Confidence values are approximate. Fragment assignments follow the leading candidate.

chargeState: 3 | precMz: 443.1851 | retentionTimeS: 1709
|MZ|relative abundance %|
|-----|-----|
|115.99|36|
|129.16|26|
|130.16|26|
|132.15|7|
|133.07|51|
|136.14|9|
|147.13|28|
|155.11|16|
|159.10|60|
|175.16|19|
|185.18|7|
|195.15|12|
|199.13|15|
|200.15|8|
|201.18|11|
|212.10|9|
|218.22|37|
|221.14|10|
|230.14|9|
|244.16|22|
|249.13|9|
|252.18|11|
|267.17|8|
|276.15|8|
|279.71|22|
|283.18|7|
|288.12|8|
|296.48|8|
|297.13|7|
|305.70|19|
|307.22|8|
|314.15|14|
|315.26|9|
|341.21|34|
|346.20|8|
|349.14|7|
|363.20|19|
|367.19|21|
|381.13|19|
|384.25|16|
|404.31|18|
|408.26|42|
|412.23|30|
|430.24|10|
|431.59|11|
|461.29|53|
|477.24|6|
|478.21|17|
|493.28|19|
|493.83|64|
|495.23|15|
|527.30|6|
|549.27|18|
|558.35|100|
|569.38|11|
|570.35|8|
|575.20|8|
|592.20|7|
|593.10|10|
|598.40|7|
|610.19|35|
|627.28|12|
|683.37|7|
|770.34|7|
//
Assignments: 129.16 is y1-H2O, 147.13 is y1, 159.10 is imm(W), 201.18 is y2-NH3, 218.22 is y2, 244.16 is b2, 279.71 is y5^2, 305.70 is b5^2, 363.20 is b3-H2O, 381.13 is b3, 404.31 is y3, 461.29 is y4, 477.24 is b4-H2O, 478.21 is b4-NH3, 495.23 is b4, 558.35 is y5, 592.20 is b5-H2O, 610.19 is b5, 770.34 is b6
Proposed sequence: DQHNDC[+57.0215]PGWAK
Match probability: 0.99
Other contenders: -
Modified residues: carbamidomethylation on C6
Elemental formula: C55H78N18O19S
Precursor error: -5.8 ppm
Intensity explained: 43%
Bond coverage: 9 of 10
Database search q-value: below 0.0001
Species: Prymnesium parvum
Order not fixed by the main ion series: D1-Q2

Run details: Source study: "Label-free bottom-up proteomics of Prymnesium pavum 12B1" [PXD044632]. The sample was taken from Prymnesium parvum. Digestion enzyme: trypsin. Precursors were fragmented using HCD; instrument: Orbitrap Fusion. Low-resolution MS/MS; allow 0.5 m/z on fragment masses.